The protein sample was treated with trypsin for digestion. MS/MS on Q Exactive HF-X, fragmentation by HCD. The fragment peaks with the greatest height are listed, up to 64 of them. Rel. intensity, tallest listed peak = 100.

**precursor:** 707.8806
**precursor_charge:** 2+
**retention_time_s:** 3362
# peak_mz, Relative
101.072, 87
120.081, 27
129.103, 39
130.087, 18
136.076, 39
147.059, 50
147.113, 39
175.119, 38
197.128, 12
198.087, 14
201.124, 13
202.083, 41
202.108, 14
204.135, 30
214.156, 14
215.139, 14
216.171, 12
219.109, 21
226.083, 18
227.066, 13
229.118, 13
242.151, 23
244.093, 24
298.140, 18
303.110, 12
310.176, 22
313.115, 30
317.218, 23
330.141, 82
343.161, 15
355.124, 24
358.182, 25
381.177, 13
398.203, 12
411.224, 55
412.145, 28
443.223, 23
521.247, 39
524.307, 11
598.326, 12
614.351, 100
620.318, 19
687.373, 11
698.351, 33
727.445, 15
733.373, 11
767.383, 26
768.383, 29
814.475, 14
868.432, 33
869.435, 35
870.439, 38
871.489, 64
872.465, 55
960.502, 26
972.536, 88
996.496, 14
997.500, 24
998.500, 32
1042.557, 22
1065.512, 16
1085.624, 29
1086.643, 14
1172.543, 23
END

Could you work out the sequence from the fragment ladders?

The precursor m/z of 707.8806 at charge 2+ translates to a neutral mass of 1413.747 Da.

y series, reading in from the C-terminus, initial value water plus a proton (19.018):
y1 147.113: +128.095 = K
y2 204.135: +57.022 = G
y3 317.218: +113.083 = L/I
y? 614.351: +297.133 = a stretch that the mass alone does not identify
y? 727.445: +113.094 = L/I
y? 814.475: +87.030 = S
y? 871.489: +57.014 = G
y? 972.536: +101.047 = T
y? 1085.624: +113.088 = L/I
From the last y ion to the whole peptide (MH+): 329.13 = a stretch that the mass alone does not identify

Stepping through the b ions from the N-terminus, beginning from a proton (1.007):
b2 202.083: +201.076 = a gap that fits N + S (order open)
b3 330.141: +128.058 = Q
b4 443.223: +113.082 = L/I

The steps fix {201.076}QLTGSL{297.133}LGK, where a mass stands for residues that they leave open. I and L are not distinguished.

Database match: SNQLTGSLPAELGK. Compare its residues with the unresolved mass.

201.076 Da is SN, whose residues add up to 201.075.
297.133 Da is PAE, whose residues add up to 297.132.
The whole peptide comes to 1413.746 Da, against 1413.747 measured.

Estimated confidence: near certain, 99%
Assigned peaks: 101.072 = Q immonium, 129.103 = y1-H2O, 130.087 = y1-NH3, 147.113 = y1, 202.083 = b2, 204.135 = y2, 298.140 = internal-PAE, 313.115 = b3-NH3, 317.218 = y3, 330.141 = b3, 443.223 = b4, 614.351 = y6, 727.445 = y7, 814.475 = y8, 871.489 = y9, 972.536 = y10, 1085.624 = y11
Likely also present: QDQGINAYITYK [z=2] - 244.093 = b2, 310.176 = y2, 411.224 = y3, 524.307 = y4, 687.373 = y5, 1042.557 = y9